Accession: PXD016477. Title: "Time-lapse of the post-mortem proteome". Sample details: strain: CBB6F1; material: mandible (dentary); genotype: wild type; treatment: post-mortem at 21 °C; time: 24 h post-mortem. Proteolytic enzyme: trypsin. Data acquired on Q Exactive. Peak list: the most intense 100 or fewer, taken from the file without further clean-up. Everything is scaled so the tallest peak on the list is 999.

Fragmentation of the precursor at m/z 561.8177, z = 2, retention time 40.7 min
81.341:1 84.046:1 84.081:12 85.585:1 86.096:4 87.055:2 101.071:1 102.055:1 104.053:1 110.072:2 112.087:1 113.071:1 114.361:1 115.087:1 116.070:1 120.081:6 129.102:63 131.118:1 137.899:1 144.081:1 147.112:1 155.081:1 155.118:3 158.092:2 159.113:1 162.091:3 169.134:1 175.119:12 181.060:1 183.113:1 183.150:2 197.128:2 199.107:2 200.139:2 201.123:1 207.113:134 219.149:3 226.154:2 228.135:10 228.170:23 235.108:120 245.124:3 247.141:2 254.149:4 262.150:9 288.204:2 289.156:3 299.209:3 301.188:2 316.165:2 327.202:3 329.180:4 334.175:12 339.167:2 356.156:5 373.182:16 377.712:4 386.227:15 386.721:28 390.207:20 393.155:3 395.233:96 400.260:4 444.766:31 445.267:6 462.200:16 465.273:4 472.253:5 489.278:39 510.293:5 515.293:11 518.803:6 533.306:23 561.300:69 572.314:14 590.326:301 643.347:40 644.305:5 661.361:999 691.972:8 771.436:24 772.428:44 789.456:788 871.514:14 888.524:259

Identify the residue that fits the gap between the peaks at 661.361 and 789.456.
gap=128.095; residue=lysine (K); residue mass=128.095

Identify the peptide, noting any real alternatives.
1) SFVKATVQSR (99%)

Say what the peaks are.
84.08 (K-NH3 immonium); 101.07 (Q immonium); 112.09 (R-NH3 immonium); 120.08 (F immonium); 158.09 (y1-NH3); 175.12 (y1); 183.11 (internal TV-H2O); 200.14 (internal KA); 201.12 (internal TV); 207.11 (a2); 228.14 (internal VQ); 228.17 (internal VK); 235.11 (b2); 245.12 (y2-NH3); 262.15 (y2); 299.21 (internal VKA); 301.19 (internal KAT); 316.17 (b3-H2O); 329.18 (internal TVQ); 334.18 (b3); 373.18 (y3-NH3); 386.23 (y7-H2O²⁺); 386.72 (y7-NH3²⁺); 390.21 (y3); 395.23 (y7²⁺); 444.77 (y8²⁺); 445.27 (y8²⁺ iso1); 472.25 (y4-NH3); 489.28 (y4); 515.29 (b5-H2O); 533.31 (b5); 572.31 (y5-H2O); 590.33 (y5); 643.35 (y6-H2O); 661.36 (y6); 772.43 (y7-NH3); 789.46 (y7); 888.52 (y8)